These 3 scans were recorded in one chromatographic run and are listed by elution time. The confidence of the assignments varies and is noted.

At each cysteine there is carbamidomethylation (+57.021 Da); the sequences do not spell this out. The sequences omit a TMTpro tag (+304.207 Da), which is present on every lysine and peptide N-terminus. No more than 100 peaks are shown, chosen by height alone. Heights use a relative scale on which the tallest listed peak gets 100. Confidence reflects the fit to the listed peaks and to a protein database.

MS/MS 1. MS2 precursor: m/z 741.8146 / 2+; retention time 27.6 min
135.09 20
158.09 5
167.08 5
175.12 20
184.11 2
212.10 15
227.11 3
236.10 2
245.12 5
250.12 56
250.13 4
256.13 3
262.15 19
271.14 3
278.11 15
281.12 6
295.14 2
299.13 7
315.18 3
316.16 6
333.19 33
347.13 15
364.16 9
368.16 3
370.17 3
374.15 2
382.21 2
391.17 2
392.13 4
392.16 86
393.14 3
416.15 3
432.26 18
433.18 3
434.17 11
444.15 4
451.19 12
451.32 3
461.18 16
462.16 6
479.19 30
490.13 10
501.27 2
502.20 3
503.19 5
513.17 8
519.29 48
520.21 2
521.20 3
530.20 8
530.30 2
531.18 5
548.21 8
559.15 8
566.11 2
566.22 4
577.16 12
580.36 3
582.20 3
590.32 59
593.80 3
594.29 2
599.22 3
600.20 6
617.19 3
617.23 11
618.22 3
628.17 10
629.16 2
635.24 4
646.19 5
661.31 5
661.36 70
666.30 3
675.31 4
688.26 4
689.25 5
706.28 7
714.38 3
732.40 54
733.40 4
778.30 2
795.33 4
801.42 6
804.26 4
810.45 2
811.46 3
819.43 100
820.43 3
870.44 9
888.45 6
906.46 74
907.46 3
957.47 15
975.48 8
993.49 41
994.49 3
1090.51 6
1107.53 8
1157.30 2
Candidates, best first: unassigned

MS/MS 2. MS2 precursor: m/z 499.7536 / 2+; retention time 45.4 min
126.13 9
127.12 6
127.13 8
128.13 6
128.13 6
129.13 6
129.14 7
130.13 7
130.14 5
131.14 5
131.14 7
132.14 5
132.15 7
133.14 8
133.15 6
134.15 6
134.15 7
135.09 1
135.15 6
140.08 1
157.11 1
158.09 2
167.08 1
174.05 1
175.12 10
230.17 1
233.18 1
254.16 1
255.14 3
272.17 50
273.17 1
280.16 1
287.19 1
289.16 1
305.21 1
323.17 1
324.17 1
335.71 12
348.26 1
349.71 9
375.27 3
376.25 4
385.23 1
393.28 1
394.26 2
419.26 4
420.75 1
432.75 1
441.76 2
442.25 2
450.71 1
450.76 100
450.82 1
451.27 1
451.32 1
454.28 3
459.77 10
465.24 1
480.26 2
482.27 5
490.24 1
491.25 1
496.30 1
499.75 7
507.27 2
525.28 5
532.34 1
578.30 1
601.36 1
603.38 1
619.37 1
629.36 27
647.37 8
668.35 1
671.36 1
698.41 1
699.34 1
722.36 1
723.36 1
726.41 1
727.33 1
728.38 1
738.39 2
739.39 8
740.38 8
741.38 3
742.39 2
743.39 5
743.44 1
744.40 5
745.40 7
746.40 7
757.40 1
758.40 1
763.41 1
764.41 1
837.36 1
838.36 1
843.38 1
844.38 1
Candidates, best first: not identified

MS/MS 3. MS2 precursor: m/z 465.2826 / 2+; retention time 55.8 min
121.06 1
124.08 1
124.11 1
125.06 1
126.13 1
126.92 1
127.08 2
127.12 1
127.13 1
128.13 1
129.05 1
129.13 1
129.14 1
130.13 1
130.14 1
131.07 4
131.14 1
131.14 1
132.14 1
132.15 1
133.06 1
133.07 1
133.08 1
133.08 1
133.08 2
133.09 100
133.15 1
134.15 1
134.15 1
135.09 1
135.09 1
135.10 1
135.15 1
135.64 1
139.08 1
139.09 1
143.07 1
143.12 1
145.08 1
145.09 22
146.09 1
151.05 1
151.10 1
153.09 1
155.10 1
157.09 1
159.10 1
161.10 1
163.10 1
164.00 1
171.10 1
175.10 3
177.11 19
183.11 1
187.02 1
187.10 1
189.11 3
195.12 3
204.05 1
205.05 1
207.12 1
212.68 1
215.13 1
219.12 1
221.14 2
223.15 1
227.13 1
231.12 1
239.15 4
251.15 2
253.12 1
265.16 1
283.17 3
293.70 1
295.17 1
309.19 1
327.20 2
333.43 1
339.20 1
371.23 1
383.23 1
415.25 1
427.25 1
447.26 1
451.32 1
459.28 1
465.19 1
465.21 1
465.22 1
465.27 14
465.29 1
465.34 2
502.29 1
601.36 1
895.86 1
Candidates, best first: not identified

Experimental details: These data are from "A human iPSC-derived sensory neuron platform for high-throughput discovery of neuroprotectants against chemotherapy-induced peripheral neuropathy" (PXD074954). The sample derives from Homo sapiens. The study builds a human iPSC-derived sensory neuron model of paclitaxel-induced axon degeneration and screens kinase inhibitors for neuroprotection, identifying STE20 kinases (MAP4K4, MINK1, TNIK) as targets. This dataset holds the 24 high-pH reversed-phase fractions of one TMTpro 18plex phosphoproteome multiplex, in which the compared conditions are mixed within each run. SDS lysis, reduction/alkylation, methanol/chloroform precipitation, Lys-C/trypsin digestion, Fe-NTA phosphopeptide enrichment, TMTpro 18plex labelling, high-pH reversed-phase fractionation into 24 fractions, LC-MS/MS on Orbitrap Ascend. Experimental condition: run type: fraction series; extract: Fe-NTA phosphopeptide enrichment; fraction: 6. The peptides come from proteins digested with trypsin. The measurements used Orbitrap Ascend as the mass spectrometer and HCD for fragmentation.